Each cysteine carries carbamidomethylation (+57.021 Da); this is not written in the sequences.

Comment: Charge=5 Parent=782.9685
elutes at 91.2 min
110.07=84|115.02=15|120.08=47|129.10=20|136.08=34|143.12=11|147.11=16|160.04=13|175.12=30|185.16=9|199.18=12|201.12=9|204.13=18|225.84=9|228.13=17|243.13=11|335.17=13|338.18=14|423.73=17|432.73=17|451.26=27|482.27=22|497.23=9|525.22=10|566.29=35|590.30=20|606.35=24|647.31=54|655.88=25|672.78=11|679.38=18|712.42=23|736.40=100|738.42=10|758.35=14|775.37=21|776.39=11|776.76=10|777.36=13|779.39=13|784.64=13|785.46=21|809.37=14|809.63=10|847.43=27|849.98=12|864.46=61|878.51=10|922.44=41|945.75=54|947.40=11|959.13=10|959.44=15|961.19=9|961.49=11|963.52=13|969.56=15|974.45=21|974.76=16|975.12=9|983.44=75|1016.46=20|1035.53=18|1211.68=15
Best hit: ICNHPYM[+15.9949]FQHIEESFSEHLGFTGGIVQGLDLYR
Est. probability: 90%
Competing matches: none close
PTMs: oxidation on M7
Theoretical neutral mass: 3909.8243 Da
Precursor mass error: -4.6 ppm
Intensity explained: 53%
Backbone bonds with an ion: 11 of 32
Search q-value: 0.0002
Protein: SWI/SNF-related matrix-associated actin-dependent regulator of chromatin subfamily A member 4 (SMARCA4, P51532)
Interpreted peaks:
110.07=84 <imm H>|115.02=15 <unknown>|120.08=47 <imm F>|129.10=20 <unknown>|136.08=34 <imm Y>|143.12=11 <unknown>|147.11=16 <unknown>|160.04=13 <unknown>|175.12=30 <y1>|185.16=9 <unknown>|199.18=12 <unknown>|201.12=9 <unknown>|204.13=18 <unknown>|225.84=9 <unknown>|228.13=17 <internal VQ>|243.13=11 <internal IE>|335.17=13 <unknown>|338.18=14 <y2>|423.73=17 <y7-H2O^2+>|432.73=17 <y7^2+>|451.26=27 <y3>|482.27=22 <y8^2+>|497.23=9 <a4>|525.22=10 <b4>|566.29=35 <y4>|590.30=20 <unknown>|606.35=24 <unknown>|647.31=54 <unknown>|655.88=25 <unknown>|672.78=11 <b10^2+>|679.38=18 <y5>|712.42=23 <unknown>|736.40=100 <y6>|738.42=10 <unknown>|758.35=14 <unknown>|775.37=21 <unknown>|776.39=11 <unknown>|776.76=10 <unknown>|777.36=13 <unknown>|779.39=13 <unknown>|784.64=13 <unknown>|785.46=21 <unknown>|809.37=14 <unknown>|809.63=10 <unknown>|847.43=27 <y7-NH3>|849.98=12 <unknown>|864.46=61 <y7>|878.51=10 <unknown>|922.44=41 <unknown>|945.75=54 <b24^3+>|947.40=11 <unknown>|959.13=10 <unknown>|959.44=15 <unknown>|961.19=9 <unknown>|961.49=11 <unknown>|963.52=13 <y8>|969.56=15 <unknown>|974.45=21 <unknown>|974.76=16 <unknown>|975.12=9 <unknown>|983.44=75 <b25^3+>|1016.46=20 <b26^3+>|1035.53=18 <unknown>|1211.68=15 <unknown>

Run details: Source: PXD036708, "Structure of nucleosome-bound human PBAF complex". The sample is from Homo sapiens. The sample: strain: Expi293F; material: purified recombinant PBAF complex bound to acetylated nucleosome; treatment: DSS cross-linking with ADP-BeF3. The proteins underwent trypsin digestion. Note that the data were acquired on Q Exactive with HCD fragmentation.